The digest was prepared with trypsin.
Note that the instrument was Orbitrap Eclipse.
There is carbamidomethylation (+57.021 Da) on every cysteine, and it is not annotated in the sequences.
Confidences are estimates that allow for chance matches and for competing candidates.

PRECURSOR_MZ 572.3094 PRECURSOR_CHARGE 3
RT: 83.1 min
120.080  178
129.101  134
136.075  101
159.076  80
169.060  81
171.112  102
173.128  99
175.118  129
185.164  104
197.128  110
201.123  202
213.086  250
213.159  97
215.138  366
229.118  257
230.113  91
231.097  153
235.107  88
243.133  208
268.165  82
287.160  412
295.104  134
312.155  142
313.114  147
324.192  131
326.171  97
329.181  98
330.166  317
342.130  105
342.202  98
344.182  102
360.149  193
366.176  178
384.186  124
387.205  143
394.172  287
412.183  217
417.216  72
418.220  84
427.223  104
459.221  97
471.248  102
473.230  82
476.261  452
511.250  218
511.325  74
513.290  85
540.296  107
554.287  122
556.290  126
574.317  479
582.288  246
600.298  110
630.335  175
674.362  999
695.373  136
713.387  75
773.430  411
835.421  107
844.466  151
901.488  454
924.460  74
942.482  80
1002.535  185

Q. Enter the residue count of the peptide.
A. Length: 18 residues.

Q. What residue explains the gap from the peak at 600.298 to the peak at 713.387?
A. For a gap of 113.089, the match is leucine or isoleucine (L/I), with residue mass 113.084.

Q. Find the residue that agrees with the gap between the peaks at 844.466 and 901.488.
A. It works out to 57.022, which fits glycine (G) (residue mass 57.021).

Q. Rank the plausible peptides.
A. {"EGGSVVALTGAVTPPGFR": "almost certain, 99%"}

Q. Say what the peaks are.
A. 674.362 is y6+ | 901.488 is y9+ | 476.261 is y4+ | 287.160 is y5++ | 773.430 is y7+ | 215.138 is internal LT | 582.288 is b7-H2O+ | 511.250 is b6-H2O+ | 412.183 is b5-H2O+ | 201.123 is internal VT | 1002.535 is y10+ | 120.080 is imm F | 844.466 is y8+ | 313.114 is b4-H2O+ | 695.373 is b8-H2O+ | 175.118 is y1+ | 556.290 is y5-NH3+ | 600.298 is b7+ | 197.128 is internal LT-H2O | 171.112 is internal VA | 173.128 is internal VT-CO | 329.181 is internal TGAV | 230.113 is internal TGA | 169.060 is b2-H2O+ | 942.482 is b11+ | 159.076 is a2+ | 713.387 is b8+